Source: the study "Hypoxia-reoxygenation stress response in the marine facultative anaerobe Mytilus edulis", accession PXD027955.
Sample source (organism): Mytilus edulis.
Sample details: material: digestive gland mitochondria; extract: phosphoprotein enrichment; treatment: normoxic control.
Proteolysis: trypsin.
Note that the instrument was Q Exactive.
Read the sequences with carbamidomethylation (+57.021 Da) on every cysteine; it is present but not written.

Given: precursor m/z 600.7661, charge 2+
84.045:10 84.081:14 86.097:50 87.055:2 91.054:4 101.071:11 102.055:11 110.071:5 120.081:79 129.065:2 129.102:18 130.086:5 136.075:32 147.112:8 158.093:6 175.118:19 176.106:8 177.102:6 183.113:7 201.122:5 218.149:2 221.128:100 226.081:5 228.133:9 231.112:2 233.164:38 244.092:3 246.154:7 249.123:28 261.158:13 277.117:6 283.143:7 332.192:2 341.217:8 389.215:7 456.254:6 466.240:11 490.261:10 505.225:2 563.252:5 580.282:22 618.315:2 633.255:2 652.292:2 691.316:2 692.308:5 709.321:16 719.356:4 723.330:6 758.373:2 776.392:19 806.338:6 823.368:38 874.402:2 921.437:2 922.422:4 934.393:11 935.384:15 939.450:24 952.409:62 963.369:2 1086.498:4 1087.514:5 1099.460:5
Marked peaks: 175.118: y1 +R | 246.154: y2 +A | 466.240: y4 +GY | 580.282: y5 +N | 709.321: y6 +E | 823.368: y7 +N | 952.409: y8 +E | 249.123: b2 +TF | 158.093: y1-17 | 563.252: y5-17 | 691.316: y6-18 | 806.338: y7-17 | 934.393: y8-18 | 935.384: y8-17 | 231.112: b2-18 | 221.128: a2 | 226.081: internal-EN-18 | 244.092: internal-EN | 277.117: internal-FE | 84.045: imm(E-18) | 87.055: imm(N) | 102.055: imm(E) | 120.081: imm(F) | 136.075: imm(Y)
Best candidate: TFENENGYAR
Confidence in the match: high, 99%
Calculated monoisotopic mass: 1199.5207 Da | Error: -2.6 ppm | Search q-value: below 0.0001 | Measured neutral mass: 1199.518 Da